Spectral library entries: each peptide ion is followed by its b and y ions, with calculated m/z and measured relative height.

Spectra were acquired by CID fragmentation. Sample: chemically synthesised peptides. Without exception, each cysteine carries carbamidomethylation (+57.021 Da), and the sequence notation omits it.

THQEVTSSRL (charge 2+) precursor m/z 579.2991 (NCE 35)
239.114 → 53 "b2"
288.203 → 2 "y2"
331.695 → 3 "y6^2"
367.172 → 17 "b3"
375.235 → 4 "y3"
460.246 → 2 "y8^2"
462.267 → 12 "y4"
496.215 → 13 "b4"
513.752 → 34 "b9^2"
528.775 → 30 "y9^2"
563.315 → 31 "y5"
595.283 → 13 "b5"
662.383 → 19 "y6"
696.331 → 5 "b6"
783.363 → 1 "b7"
791.426 → 37 "y7"
919.484 → 100 "y8"

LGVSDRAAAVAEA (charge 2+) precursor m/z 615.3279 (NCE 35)
219.098 → 4 "y2"
290.135 → 21 "y3"
389.203 → 7 "y4"
421.230 → 4 "b9^2"
460.240 → 7 "y5"
470.764 → 21 "b10^2"
472.240 → 2 "b5"
506.283 → 19 "b11^2"
530.275 → 2 "y11^2"
531.277 → 1 "y6"
558.786 → 2 "y12^2"
570.804 → 100 "b12^2"
602.314 → 1 "y7"
628.341 → 2 "b6"
699.378 → 5 "b7"
758.416 → 3 "y8"
770.416 → 18 "b8"
841.453 → 28 "b9"
873.442 → 1 "y9"
940.521 → 86 "b10"
960.474 → 3 "y10"
1011.558 → 35 "b11"

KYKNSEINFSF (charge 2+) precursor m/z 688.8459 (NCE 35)
253.118 → 18 "y2"
292.166 → 12 "b2"
400.187 → 13 "y3"
420.261 → 8 "b3"
432.235 → 2 "b7^2"
489.256 → 12 "b8^2"
514.230 → 9 "y4"
534.303 → 5 "b4"
543.267 → 1 "y9^2"
562.790 → 54 "b9^2"
606.306 → 100 "b10^2"
621.336 → 9 "b5"
624.798 → 3 "y10^2"
627.314 → 9 "y5"
750.378 → 29 "b6"
756.356 → 2 "y6"
843.388 → 4 "y7"
863.462 → 75 "b7"
957.431 → 5 "y8"
977.505 → 48 "b8"
1085.526 → 17 "y9"
1124.573 → 32 "b9"
1211.605 → 4 "b10"
1248.589 → 29 "y10"

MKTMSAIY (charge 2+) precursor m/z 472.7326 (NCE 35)
182.081 → 51 "y1"
260.143 → 11 "b2"
295.165 → 18 "y2"
361.190 → 2 "b3"
366.202 → 2 "y3"
382.196 → 20 "b7^2"
407.212 → 1 "y7^2"
453.234 → 13 "y4"
492.231 → 15 "b4"
579.263 → 4 "b5"
584.275 → 1 "y5"
650.300 → 20 "b6"
685.323 → 10 "y6"
763.384 → 100 "b7"
813.417 → 8 "y7"

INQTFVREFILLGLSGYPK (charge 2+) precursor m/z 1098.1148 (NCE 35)
407.229 → 5 "y3"
457.241 → 5 "b4"
464.250 → 9 "y4"
474.282 → 2 "y9^2"
530.824 → 2 "y10^2"
551.282 → 19 "y5"
568.298 → 3 "b9^2"
624.840 → 16 "b10^2"
664.366 → 15 "y6"
681.382 → 8 "b11^2"
703.377 → 4 "b6"
721.388 → 39 "y7"
737.924 → 14 "b12^2"
746.930 → 8 "y13^2"
766.435 → 14 "b13^2"
822.977 → 2 "b14^2"
834.472 → 34 "y8"
859.478 → 5 "b7"
866.493 → 5 "b15^2"
869.998 → 8 "y15^2"
895.004 → 11 "b16^2"
920.522 → 2 "y16^2"
947.556 → 31 "y9"
976.536 → 11 "b17^2"
984.551 → 32 "y17^2"
988.521 → 9 "b8"
1025.062 → 13 "b18^2"
1041.573 → 15 "y18^2"
1060.640 → 31 "y10"
1135.589 → 21 "b9"
1207.708 → 7 "y11"
1248.674 → 38 "b10"
1336.751 → 16 "y12"
1361.758 → 47 "b11"
1474.842 → 93 "b12"
1492.852 → 8 "y13"
1531.863 → 15 "b13"
1591.921 → 7 "y14"
1644.947 → 41 "b14"
1731.979 → 17 "b15"
1789.001 → 17 "b16"
1840.037 → 5 "y16"
1952.064 → 100 "b17"

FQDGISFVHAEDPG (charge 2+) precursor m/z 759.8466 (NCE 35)
276.134 → 11 "b2"
288.119 → 11 "y3"
391.161 → 8 "b3"
417.162 → 1 "y4"
448.183 → 3 "b4"
488.199 → 3 "y5"
516.251 → 3 "b9^2"
561.267 → 11 "b5"
616.291 → 2 "b11^2"
625.258 → 26 "y6"
648.299 → 6 "b6"
673.804 → 37 "b12^2"
686.312 → 4 "y13^2"
722.331 → 10 "b13^2"
724.326 → 19 "y7"
795.367 → 4 "b7"
871.394 → 18 "y8"
894.436 → 8 "b8"
958.427 → 77 "y9"
1031.495 → 9 "b9"
1071.510 → 12 "y10"
1102.532 → 5 "b10"
1128.532 → 15 "y11"
1231.574 → 31 "b11"
1243.559 → 37 "y12"
1346.601 → 100 "b12"

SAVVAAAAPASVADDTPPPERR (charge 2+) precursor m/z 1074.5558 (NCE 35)
331.220 → 4 "y2"
428.250 → 3 "b5"
499.287 → 5 "b6"
570.325 → 10 "b7"
641.362 → 16 "b8"
654.368 → 4 "y5"
705.852 → 1 "y13^2"
738.414 → 4 "b9"
751.421 → 22 "y6"
754.379 → 8 "y14^2"
789.897 → 5 "y15^2"
809.452 → 8 "b10"
825.416 → 7 "y16^2"
852.469 → 100 "y7"
860.934 → 4 "y17^2"
896.484 → 6 "b11"
945.987 → 8 "y19^2"
967.496 → 75 "y8"
995.552 → 4 "b12"
1031.040 → 4 "y21^2"
1066.589 → 5 "b13"
1153.560 → 2 "y10"
1181.616 → 5 "b14"
1252.628 → 1 "y11"
1296.643 → 10 "b15"
1339.660 → 2 "y12"
1397.691 → 4 "b16"
1507.750 → 5 "y14"
1578.787 → 2 "y15"
1649.824 → 1 "y16"
1720.861 → 1 "y17"
1817.892 → 3 "b20"
1973.993 → 6 "b21"

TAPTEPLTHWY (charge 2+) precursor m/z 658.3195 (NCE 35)
500.235 → 2 "b5"
505.219 → 1 "y3"
567.783 → 5 "b10^2"
572.277 → 100 "y9^2"
816.404 → 6 "y6"
1143.547 → 3 "y9"

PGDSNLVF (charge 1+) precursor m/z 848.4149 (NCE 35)
270.108 → 9 "b3"
357.140 → 9 "b4"
471.183 → 10 "b5"
579.314 → 1 "y5"
584.267 → 42 "b6"
683.336 → 100 "b7"

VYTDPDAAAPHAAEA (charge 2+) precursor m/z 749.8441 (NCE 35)
263.139 → 13 "b2"
290.135 → 4 "y3"
361.172 → 3 "y4"
364.187 → 8 "b3"
462.215 → 3 "y10^2"
479.214 → 21 "b4"
498.231 → 9 "y5"
510.741 → 22 "y11^2"
568.254 → 5 "y12^2"
569.762 → 3 "b11^2"
576.266 → 1 "b5"
595.283 → 49 "y6"
605.280 → 4 "b12^2"
618.778 → 26 "y13^2"
640.799 → 8 "b13^2"
666.321 → 57 "y7"
691.293 → 22 "b6"
700.310 → 18 "y14^2"
705.320 → 100 "b14^2"
737.358 → 20 "y8"
762.330 → 8 "b7"
808.395 → 13 "y9"
833.368 → 41 "b8"
904.405 → 30 "b9"
923.422 → 8 "y10"
1020.474 → 91 "y11"
1135.501 → 18 "y12"
1138.516 → 3 "b11"
1209.553 → 3 "b12"
1236.549 → 28 "y13"
1280.591 → 5 "b13"

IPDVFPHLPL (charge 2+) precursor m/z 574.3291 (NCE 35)
211.144 → 3 "b2"
229.155 → 61 "y2"
326.171 → 3 "b3"
342.239 → 9 "y3"
403.713 → 9 "b7^2"
425.239 → 5 "b4"
460.255 → 13 "b8^2"
479.298 → 3 "y4"
508.782 → 9 "b9^2"
517.787 → 93 "y9^2"
723.419 → 13 "y6"
806.420 → 18 "b7"
822.487 → 3 "y7"
919.504 → 100 "b8"
937.514 → 10 "y8"
1034.567 → 5 "y9"

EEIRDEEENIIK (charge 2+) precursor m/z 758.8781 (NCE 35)
259.092 → 1 "b2"
260.197 → 13 "y2"
373.281 → 5 "y3"
487.324 → 17 "y4"
515.720 → 2 "b8^2"
528.278 → 6 "b4"
572.741 → 23 "b9^2"
616.366 → 13 "y5"
629.283 → 100 "b10^2"
643.305 → 16 "b5"
685.825 → 3 "b11^2"
694.357 → 23 "y11^2"
745.409 → 8 "y6"
772.347 → 11 "b6"
874.452 → 10 "y7"
901.390 → 21 "b7"
989.479 → 10 "y8"
1030.432 → 30 "b8"
1144.475 → 46 "b9"
1145.580 → 21 "y9"
1257.559 → 67 "b10"
1258.664 → 34 "y10"
1370.643 → 41 "b11"

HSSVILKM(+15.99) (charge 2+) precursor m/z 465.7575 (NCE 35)
166.053 → 31 "y1"
225.098 → 90 "b2"
294.148 → 41 "y2"
312.130 → 14 "b3"
383.235 → 4 "b7^2"
407.232 → 18 "y3"
411.199 → 10 "b4"
520.316 → 20 "y4"
524.283 → 18 "b5"
619.385 → 49 "y5"
637.367 → 31 "b6"
706.417 → 100 "y6"
765.462 → 31 "b7"